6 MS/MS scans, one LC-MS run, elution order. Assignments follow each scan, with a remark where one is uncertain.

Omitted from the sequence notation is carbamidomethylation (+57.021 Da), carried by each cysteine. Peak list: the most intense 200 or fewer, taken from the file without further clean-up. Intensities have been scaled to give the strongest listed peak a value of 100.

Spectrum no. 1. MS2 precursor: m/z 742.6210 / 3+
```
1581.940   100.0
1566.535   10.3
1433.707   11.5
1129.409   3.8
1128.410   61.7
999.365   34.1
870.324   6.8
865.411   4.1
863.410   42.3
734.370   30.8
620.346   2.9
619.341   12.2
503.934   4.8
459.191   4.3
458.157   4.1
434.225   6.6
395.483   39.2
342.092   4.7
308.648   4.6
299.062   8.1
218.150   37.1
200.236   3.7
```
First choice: unassigned

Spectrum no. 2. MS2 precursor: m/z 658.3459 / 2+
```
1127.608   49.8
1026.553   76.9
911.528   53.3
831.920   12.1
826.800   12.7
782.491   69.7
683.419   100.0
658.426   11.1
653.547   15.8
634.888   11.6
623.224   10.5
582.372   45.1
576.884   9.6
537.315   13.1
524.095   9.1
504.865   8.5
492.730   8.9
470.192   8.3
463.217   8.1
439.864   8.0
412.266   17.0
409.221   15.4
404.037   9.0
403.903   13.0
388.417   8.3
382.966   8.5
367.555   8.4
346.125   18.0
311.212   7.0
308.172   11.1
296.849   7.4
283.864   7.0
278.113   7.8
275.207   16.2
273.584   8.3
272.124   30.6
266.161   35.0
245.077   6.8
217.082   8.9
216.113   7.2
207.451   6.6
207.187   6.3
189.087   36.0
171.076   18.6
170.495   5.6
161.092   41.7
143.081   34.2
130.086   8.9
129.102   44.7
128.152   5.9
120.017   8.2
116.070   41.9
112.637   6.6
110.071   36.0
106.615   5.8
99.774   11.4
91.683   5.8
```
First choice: unidentified

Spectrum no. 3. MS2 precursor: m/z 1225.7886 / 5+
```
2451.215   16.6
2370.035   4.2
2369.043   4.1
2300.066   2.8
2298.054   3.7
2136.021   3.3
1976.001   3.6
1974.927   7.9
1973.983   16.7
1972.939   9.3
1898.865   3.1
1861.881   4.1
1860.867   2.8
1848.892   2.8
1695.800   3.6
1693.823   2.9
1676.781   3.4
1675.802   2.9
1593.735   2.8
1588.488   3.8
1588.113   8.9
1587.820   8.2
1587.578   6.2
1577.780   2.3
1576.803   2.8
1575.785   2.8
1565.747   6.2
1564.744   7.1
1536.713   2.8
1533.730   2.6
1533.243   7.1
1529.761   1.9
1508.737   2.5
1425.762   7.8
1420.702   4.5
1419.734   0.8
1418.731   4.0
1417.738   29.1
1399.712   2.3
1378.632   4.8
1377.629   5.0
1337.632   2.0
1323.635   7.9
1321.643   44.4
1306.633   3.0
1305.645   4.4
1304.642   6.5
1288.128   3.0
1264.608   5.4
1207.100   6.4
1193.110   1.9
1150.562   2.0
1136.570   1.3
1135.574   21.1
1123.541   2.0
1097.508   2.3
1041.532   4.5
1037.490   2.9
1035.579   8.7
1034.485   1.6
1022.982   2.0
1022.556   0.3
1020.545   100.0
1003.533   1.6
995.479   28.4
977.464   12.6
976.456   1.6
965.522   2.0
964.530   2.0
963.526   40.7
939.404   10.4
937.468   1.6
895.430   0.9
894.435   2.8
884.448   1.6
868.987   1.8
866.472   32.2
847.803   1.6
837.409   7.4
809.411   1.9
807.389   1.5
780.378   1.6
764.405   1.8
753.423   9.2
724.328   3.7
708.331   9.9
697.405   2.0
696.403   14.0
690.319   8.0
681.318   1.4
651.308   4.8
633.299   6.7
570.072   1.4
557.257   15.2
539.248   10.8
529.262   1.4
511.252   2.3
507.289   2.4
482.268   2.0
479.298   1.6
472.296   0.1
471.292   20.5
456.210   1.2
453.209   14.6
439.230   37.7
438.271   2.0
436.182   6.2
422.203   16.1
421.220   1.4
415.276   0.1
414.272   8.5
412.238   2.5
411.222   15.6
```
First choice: none found

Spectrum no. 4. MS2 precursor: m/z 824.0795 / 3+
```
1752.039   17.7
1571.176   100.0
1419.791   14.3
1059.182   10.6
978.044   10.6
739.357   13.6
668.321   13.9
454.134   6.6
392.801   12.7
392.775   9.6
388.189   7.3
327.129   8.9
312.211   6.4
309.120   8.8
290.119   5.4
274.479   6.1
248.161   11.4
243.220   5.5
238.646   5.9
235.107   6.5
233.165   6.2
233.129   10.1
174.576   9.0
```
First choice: (-17.03)-QSQPYGTLSGDAGLLFIAYAADTK - 60%
Ion assignments:
mz,ion
248.161,y2
309.120,b3-H2O
327.129,b3
668.321,y6
739.357,y7

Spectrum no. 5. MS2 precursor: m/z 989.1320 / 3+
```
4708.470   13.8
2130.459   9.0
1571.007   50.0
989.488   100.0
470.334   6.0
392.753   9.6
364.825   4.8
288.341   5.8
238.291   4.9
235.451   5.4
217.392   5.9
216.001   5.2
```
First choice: unidentified

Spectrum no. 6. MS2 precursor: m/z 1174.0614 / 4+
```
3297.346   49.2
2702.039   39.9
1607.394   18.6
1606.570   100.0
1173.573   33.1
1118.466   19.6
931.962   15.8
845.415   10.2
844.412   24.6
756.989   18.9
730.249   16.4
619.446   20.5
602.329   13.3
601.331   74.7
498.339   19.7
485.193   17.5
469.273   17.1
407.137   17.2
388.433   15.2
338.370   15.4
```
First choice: none found

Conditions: In terms of species, the sample is from Schistosoma mansoni. Experimental condition: material: esophageal fragment; time: adult, 45 days after mouse infection. Proteins were subjected to digestion with trypsin.